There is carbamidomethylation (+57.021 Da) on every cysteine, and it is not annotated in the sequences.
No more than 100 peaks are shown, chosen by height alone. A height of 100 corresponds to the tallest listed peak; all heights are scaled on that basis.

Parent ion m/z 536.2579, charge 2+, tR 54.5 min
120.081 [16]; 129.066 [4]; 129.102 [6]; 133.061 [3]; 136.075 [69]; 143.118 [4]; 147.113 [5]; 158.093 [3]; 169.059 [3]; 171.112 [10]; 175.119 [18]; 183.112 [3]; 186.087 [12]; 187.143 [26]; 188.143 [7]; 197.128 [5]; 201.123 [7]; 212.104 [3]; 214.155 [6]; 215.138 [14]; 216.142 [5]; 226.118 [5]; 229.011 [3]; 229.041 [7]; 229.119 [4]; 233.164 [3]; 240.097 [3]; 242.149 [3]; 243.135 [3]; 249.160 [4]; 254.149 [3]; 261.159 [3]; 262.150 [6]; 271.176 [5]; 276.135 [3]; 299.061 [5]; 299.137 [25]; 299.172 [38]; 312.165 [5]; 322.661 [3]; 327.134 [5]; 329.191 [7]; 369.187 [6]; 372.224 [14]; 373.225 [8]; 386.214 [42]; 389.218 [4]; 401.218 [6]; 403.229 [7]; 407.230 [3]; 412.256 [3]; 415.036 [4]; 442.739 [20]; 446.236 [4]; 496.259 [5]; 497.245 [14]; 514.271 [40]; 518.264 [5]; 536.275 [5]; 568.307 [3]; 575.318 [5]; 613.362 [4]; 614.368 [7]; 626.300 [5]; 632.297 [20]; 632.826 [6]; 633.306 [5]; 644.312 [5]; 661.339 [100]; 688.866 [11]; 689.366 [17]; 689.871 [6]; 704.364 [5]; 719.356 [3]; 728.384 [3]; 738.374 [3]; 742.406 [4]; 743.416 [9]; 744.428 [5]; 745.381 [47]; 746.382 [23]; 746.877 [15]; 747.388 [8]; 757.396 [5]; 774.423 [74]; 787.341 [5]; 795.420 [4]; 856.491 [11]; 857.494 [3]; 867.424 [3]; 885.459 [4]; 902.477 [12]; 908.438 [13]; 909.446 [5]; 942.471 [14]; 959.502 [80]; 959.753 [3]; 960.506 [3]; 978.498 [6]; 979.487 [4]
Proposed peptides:
#1 YYLNDLDR (0.99)
Modifications: none; Chemical formula: C48H70N12O16; Mass error: -1.9 ppm; Share of listed intensity explained: 22%; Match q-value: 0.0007; Order taken from the database: L6-D7
Fragment assignments: 136.075: immonium Y, 158.093: y1-NH3+, 175.119: y1+, 299.137: a2+, 327.134: b2+, 403.229: y3+, 518.264: y4+, 632.297: y5+, 633.306: y5+ isotope, 745.381: y6+, 746.382: y6+ isotope, 747.388: y6+ 2nd isotope, 908.438: y7+, 909.446: y7+ isotope
Another precursor seems to contribute: IGQLFQGPGR (2+), giving 171.112: b2+, 299.172: b3+, 329.191: y3+, 386.214: y4+, 412.256: b4+, 514.271: y5+, 661.339: y6+, 774.423: y7+, 902.477: y8+, 959.502: y9+

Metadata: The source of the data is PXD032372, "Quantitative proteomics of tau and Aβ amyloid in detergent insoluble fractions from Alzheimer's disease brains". Organism of origin: Homo sapiens. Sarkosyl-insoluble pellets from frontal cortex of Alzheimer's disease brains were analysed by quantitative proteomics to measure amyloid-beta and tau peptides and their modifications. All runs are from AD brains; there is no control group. Cleaved with trypsin. Mass spectrometer: Orbitrap Eclipse. Fragmentation method: HCD.